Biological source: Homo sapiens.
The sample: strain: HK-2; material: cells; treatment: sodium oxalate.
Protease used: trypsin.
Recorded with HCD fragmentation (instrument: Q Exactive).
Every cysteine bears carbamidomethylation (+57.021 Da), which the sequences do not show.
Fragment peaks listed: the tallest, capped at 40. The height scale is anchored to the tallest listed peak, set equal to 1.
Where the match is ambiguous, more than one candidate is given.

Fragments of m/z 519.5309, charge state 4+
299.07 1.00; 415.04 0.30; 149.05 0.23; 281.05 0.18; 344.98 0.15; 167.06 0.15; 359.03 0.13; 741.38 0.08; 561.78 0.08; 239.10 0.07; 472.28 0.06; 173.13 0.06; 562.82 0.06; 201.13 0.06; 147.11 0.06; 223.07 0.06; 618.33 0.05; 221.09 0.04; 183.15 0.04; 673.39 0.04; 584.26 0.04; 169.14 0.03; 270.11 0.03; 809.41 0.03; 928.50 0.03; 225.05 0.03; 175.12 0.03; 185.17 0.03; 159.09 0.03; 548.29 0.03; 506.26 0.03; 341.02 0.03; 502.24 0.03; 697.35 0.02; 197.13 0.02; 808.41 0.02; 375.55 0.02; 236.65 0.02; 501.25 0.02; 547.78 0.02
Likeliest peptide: SLSVFHHWQIVPGDPLDK - 0.90
Mods: none
Calculated mass: 2074.0636 Da
Precursor error: +14.9 ppm
Explained intensity: 15%
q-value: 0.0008
From protein: 116 kDa U5 small nuclear ribonucleoprotein component (EFTUD2, Q15029)
Measured neutral mass: 2074.094 Da
Ions assigned: 147.11 y1 +K, 472.28 y4 +PLD, 236.65 y4++, 741.38 y7 +PGD, 201.13 b2 +SL, 808.41 b7, 561.78 b9++ +WQ, 618.33 b10++ +I, 173.13 a2, 159.09 immonium W